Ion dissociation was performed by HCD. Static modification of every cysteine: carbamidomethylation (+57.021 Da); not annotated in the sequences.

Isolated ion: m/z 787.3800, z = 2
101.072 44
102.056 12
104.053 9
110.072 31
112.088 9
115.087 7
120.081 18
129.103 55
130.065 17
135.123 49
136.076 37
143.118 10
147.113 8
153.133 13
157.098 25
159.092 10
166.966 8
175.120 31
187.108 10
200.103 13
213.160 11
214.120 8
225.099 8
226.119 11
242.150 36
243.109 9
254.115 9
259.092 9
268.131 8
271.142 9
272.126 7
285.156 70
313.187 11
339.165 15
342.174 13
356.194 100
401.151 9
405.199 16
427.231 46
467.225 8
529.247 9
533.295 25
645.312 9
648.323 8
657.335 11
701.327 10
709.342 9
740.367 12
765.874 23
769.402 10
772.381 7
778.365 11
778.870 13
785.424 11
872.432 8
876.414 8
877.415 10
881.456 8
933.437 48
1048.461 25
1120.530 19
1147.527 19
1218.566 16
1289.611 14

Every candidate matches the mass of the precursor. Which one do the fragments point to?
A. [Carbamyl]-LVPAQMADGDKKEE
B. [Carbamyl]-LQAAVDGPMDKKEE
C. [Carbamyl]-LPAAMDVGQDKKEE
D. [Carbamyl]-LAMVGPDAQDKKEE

B fits best. The number of matched b and y ions is 5 for A, 16 for B, 5 for C and 5 for D.

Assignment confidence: near certain
Assignments: 101.072 imm(Q), 102.056 imm(E), 104.053 imm(M), 129.103 a1, 157.098 b1, 200.103 int(QA), 242.150 int(AAV), 259.092 y2-H2O, 268.131 b2-NH3, 271.142 int(QAA), 272.126 int(VDG), 285.156 b2, 339.165 b3-NH3, 356.194 b3, 401.151 int(DGPM), 405.199 y3, 427.231 b4, 467.225 y8++, 533.295 y4, 645.312 y12++, 648.323 y5, 709.342 y13++, 778.870 p-NH3++, 876.414 y7, 933.437 y8, 1048.461 y9, 1147.527 y10, 1218.566 y11, 1289.611 y12